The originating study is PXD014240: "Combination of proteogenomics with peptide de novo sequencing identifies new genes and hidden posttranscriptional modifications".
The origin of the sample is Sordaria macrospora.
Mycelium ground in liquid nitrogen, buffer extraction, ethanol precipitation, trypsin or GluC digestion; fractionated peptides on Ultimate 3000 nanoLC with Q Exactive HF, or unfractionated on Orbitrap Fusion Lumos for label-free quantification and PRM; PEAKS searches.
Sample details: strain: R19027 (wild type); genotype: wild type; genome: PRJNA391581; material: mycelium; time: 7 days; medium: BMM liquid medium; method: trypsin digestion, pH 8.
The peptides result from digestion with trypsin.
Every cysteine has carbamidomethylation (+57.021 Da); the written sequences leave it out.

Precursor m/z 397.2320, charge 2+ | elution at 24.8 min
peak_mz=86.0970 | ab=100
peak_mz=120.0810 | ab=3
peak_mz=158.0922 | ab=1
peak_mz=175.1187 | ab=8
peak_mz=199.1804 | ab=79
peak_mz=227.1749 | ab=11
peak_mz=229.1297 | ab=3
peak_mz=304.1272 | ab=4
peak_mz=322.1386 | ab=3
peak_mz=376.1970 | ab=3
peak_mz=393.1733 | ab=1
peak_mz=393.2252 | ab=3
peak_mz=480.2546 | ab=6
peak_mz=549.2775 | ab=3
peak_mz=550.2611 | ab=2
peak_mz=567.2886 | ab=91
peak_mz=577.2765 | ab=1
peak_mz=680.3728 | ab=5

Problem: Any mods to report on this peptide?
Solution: No.

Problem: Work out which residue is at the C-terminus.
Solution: Arginine (R)

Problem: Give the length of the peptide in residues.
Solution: The peptide is 7 residues long.

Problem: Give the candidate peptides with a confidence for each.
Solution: LISSFAR [0.99]

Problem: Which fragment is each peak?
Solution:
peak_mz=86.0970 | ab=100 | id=imm. L/I
peak_mz=120.0810 | ab=3 | id=imm. F
peak_mz=158.0922 | ab=1 | id=y1-17
peak_mz=175.1187 | ab=8 | id=y1
peak_mz=199.1804 | ab=79 | id=a2
peak_mz=227.1749 | ab=11 | id=b2
peak_mz=229.1297 | ab=3 | id=y2-17
peak_mz=304.1272 | ab=4 | id=int. SSF-18
peak_mz=322.1386 | ab=3 | id=int. SSF
peak_mz=376.1970 | ab=3 | id=y3-17
peak_mz=393.1733 | ab=1 | id=int. SSFA
peak_mz=393.2252 | ab=3 | id=y3
peak_mz=480.2546 | ab=6 | id=y4
peak_mz=549.2775 | ab=3 | id=y5-18
peak_mz=550.2611 | ab=2 | id=y5-17
peak_mz=567.2886 | ab=91 | id=y5
peak_mz=577.2765 | ab=1 | id=?
peak_mz=680.3728 | ab=5 | id=y6